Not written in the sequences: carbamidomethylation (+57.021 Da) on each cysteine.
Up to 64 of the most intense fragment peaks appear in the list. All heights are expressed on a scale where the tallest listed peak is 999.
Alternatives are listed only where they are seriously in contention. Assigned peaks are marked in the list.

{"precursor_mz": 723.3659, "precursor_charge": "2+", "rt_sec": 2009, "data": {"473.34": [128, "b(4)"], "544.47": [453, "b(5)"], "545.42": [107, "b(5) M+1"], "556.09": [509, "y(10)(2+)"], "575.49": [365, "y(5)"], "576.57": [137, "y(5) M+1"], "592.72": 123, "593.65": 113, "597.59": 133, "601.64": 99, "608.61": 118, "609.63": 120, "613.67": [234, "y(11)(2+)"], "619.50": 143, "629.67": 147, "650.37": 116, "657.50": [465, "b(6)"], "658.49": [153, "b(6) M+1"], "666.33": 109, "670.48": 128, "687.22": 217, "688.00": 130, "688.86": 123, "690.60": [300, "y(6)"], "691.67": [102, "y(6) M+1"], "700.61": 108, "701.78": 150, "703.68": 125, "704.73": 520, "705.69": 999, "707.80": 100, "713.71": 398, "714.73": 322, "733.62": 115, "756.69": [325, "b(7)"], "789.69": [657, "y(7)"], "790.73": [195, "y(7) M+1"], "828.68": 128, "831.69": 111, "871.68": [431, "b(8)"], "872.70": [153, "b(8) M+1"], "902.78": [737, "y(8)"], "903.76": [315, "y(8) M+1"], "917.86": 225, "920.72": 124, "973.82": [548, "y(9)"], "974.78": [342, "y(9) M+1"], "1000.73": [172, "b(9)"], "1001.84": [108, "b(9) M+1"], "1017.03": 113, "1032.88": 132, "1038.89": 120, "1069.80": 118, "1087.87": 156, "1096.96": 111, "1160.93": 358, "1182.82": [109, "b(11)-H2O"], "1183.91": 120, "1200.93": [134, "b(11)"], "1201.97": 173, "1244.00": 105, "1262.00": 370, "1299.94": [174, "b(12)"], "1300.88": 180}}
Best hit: GYDHAIVDQ[Deamidated]SIVK (prob. 0.98)
Mods: deamidation on Q9
Calculated monoisotopic mass: 1444.7198 Da
Precursor error: -1.8 ppm
Share of listed intensity explained: 50%
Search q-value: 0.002
Order taken from the database: G1-Y2, S10-I11

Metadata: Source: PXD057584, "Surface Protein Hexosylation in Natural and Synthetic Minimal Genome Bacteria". Organisms in this study: Mycoplasmoides genitalium G37 and Mycoplasma mycoides subsp. capri str. GM12. Stationary-phase cells grown in SP4 with maltose, PBS-washed, osmotically lysed, membranes pelleted at 36,000 x g; Rapigest, reduction/alkylation, trypsin/Lys-C digest, C18 cleanup; nanoLC C18 on Orbitrap Velos Pro, top-18 CID DDA. Sample details: strain: JCVI-Syn3A; material: membrane-enriched cell fraction; genotype: synthetic minimal genome; medium: SP4 medium with 3 mg/mL maltose; time: stationary phase; extract: trypsin/Lys-C digest, C18 cleanup. Protease: trypsin. These spectra were measured on LTQ Orbitrap Velos Pro. Fragment tolerance: 0.5 m/z.